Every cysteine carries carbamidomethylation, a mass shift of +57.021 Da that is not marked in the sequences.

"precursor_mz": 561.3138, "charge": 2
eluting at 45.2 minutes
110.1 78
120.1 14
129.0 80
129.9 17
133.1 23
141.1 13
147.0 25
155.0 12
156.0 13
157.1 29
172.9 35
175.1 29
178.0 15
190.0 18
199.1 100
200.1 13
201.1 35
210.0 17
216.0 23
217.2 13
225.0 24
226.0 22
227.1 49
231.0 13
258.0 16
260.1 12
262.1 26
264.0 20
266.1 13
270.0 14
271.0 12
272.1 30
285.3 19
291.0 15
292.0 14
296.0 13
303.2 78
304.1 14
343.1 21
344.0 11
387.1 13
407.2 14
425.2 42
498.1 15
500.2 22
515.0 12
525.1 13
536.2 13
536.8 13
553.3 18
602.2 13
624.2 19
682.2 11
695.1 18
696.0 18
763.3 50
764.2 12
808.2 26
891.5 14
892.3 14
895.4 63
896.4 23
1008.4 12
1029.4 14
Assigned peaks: y1 (147.0); y2 (262.1); y3 (425.2); y4 (553.3); y5 (624.2); y7 (808.2); y8 (895.4); y9 (1008.4); b2 (227.1); y1-H2O (129.0); y3-H2O (407.2); y4-NH3 (536.2); a2 (199.1); y8 iso1 (896.4)
Leading candidate: ILSLAAQYDK (very strong)
Mass error: +0.2 ppm
Backbone bonds with an ion: 8 of 9
Measured neutral mass: 1120.613 Da
Residues the ladder does not order: L4-A5

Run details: Digestion protease: trypsin. The spectra were recorded with HCD fragmentation. MS2 resolution: low (0.5 m/z tolerance).